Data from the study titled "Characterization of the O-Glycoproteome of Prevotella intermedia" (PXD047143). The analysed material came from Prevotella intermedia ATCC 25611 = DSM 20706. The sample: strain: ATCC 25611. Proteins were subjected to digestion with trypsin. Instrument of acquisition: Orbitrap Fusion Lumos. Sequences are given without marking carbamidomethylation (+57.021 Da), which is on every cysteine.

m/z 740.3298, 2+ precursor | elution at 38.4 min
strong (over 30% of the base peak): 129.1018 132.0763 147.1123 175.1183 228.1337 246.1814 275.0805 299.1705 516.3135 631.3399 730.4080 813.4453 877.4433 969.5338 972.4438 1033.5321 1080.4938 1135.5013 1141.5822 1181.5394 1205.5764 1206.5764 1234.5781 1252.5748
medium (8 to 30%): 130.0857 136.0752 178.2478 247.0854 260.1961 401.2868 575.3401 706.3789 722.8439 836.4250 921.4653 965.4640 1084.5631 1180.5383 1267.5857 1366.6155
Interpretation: NCGDGVM[+15.9949]VDDIIR
Match confidence: high
Competing matches: -
PTMs: oxidation on M7
Chemical formula: C58H98N18O23S2
Calculated monoisotopic mass: 1478.6494 Da
Bonds covered: 8 of 12
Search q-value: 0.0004
Protein match: Formate acetyltransferase (pflB, A0A2D3LN74)
Location: 199-211
Species: Prevotella intermedia
Observed mass: 1478.645 Da
Stretches of unproven order: N1-C2, G3-D4, G5-V6
Explained peaks: [(175.1183, "y1"), (247.0854, "a2"), (275.0805, "b2"), (401.2868, "y3"), (516.3135, "y4"), (631.3399, "y5"), (730.4080, "y6"), (813.4453, "y7-CH4SO"), (877.4433, "y7"), (969.5338, "y9-CH4SO"), (1033.5321, "y9"), (1084.5631, "y10-CH4SO"), (1141.5822, "y11-CH4SO"), (1205.5764, "y11"), (1206.5764, "y11 iso1")]
Probable second peptide in the scan: INATDEEMSEVLK/2 at m/z 739.85, with y1 147.1123, b2 228.1337, y2 260.1961, b3 299.1705, y5 575.3401, y6 706.3789, y10 1180.5383